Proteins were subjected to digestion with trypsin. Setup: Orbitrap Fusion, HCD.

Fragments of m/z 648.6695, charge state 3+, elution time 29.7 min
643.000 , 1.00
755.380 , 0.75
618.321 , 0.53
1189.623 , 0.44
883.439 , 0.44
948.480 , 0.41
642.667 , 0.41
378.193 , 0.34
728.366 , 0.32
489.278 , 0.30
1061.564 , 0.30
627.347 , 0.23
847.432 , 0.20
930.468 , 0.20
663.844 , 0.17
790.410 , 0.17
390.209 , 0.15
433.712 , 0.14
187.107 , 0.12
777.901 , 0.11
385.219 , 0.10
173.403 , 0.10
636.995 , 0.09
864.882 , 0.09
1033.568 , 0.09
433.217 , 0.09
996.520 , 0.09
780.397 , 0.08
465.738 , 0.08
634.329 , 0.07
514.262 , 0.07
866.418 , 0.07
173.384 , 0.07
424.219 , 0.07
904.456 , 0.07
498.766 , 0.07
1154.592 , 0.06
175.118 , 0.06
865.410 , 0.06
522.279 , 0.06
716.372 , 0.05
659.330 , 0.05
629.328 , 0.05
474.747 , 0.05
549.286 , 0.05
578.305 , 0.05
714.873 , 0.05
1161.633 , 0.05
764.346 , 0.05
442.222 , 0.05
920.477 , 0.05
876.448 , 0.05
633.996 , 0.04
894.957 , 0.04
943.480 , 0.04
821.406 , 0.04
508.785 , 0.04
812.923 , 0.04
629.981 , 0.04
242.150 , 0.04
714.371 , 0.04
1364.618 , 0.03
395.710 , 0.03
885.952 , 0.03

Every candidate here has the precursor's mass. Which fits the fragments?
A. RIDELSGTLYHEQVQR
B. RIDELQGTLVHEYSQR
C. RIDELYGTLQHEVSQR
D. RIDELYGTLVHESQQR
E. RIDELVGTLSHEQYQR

The answer is C. The number of matched b and y ions is 8 for A, 9 for B, 28 for C, 20 for D and 7 for E.

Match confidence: 0.99
Annotated peaks:
175.118 y1
187.107 VS internal
242.150 LQ internal
378.193 y6 2+
385.219 b3
390.209 y3
395.710 b6 2+
424.219 b7 2+
433.217 y7-H2O 2+
433.712 y7-NH3 2+
442.222 y7 2+
465.738 b8-H2O 2+
474.747 b8 2+
489.278 y4
498.766 y8 2+
514.262 b4
522.279 b9-H2O 2+
549.286 y9 2+
618.321 y5
627.347 b5
642.667 p-H2O 3+
643.000 p-NH3 3+
659.330 y11 2+
663.844 b11 2+
728.366 b12 2+
755.380 y6
777.901 b13 2+
780.397 y13 2+
790.410 b6
847.432 b7
866.418 y7-NH3
883.439 y7
930.468 b8-H2O
948.480 b8
996.520 y8
1033.568 a9
1061.564 b9
1154.592 y10
1161.633 a10
1189.623 b10